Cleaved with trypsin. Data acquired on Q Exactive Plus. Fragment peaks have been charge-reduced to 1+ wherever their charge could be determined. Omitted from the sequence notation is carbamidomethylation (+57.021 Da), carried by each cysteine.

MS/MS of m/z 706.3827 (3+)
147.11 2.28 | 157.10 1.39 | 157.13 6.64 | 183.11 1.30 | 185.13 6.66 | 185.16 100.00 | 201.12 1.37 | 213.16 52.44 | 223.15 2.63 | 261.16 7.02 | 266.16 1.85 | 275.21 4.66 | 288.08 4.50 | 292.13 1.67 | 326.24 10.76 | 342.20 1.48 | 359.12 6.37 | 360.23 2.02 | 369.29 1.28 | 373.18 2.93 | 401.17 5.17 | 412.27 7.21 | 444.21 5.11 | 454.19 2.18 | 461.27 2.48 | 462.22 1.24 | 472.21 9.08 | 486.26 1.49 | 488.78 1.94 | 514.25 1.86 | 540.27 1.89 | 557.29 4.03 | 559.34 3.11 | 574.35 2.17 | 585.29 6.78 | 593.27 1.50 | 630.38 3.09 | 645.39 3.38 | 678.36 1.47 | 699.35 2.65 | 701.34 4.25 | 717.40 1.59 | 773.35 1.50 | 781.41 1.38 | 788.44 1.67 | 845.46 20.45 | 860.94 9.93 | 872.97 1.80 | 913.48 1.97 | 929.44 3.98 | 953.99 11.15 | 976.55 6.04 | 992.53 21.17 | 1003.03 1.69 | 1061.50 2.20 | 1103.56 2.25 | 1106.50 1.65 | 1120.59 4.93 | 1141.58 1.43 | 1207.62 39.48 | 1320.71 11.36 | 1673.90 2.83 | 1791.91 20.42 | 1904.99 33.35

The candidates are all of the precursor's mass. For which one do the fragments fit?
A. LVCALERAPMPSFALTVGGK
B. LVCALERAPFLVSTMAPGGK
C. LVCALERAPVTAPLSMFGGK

Option A. How many b and y ions match? 14 for A, 7 for B and 7 for C.

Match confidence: high
Ions assigned: [(147.11, "y1"), (157.10, "internal-VG"), (157.13, "internal-AL-CO"), (183.11, "internal-TV-H2O"), (185.13, "internal-AL"), (185.16, "a2"), (201.12, "internal-TV"), (213.16, "b2"), (261.16, "y3"), (360.23, "y4"), (461.27, "y5"), (488.78, "y10^2"), (574.35, "y6"), (645.39, "y7"), (872.97, "y17^2"), (913.48, "b8"), (976.55, "y10"), (992.53, "b9-H2O"), (1141.58, "b10"), (1673.90, "y16"), (1904.99, "y18")]